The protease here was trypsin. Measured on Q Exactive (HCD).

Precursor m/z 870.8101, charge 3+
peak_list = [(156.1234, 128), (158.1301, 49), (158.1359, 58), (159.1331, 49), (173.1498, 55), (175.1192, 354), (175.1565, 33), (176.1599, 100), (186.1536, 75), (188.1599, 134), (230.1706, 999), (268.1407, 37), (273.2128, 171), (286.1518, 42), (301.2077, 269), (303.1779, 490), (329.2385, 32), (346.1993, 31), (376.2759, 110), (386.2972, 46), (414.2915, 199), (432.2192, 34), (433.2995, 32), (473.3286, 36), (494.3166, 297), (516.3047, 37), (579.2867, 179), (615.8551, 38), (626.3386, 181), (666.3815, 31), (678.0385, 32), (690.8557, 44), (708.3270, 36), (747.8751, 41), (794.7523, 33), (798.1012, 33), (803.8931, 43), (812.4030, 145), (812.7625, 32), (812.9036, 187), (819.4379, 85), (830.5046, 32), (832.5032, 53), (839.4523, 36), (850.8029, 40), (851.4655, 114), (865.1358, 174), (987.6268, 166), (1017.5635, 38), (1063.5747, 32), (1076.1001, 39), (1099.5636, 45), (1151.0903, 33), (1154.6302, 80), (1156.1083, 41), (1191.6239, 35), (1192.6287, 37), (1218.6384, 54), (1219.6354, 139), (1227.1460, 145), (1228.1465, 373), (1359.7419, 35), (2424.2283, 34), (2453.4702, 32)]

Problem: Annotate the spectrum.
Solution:
| m/z | ion |
|---|---|
| 230.1706 | intact tag |
| 303.1779 | y2 |
| 175.1192 | y1 |
| 494.3166 | b5 2+ |
| 301.2077 | b1 |
| 414.2915 | b2 |
| 812.9036 | y10 2+ iso1 |
| 626.3386 | y7 2+ |
| 579.2867 | y4 |
| 865.1358 | parent-NH3 3+ |
| 273.2128 | a1 |
| 987.6268 | b5 |
| 812.4030 | y10 2+ |
| 1154.6302 | b13 2+ |
| 1218.6384 | b14 2+ |
| 386.2972 | a2 |
| 690.8557 | y8 2+ |
| 803.8931 | y10-NH3 2+ |
| 286.1518 | y2-NH3 |
| 747.8751 | y9 2+ |
| 615.8551 | b7 2+ |
| 708.3270 | y5 |
| 1359.7419 | b8 |
| 432.2192 | y3 |

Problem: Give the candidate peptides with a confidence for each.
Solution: [+229.1629]-AITK[+229.1629]DENEWK[+229.1629]EFEQR
Posterior probability: 0.99

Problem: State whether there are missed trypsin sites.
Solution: 2; cleavage was missed after K4 and K10.

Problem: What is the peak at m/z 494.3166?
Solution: Ion: b5 2+. m/z: 494.3166. Corresponds to the first 5 residues (AITKD), charge 2+.

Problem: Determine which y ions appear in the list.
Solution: y1, y2, y3, y4, y5, y7, y8, y9 and y10.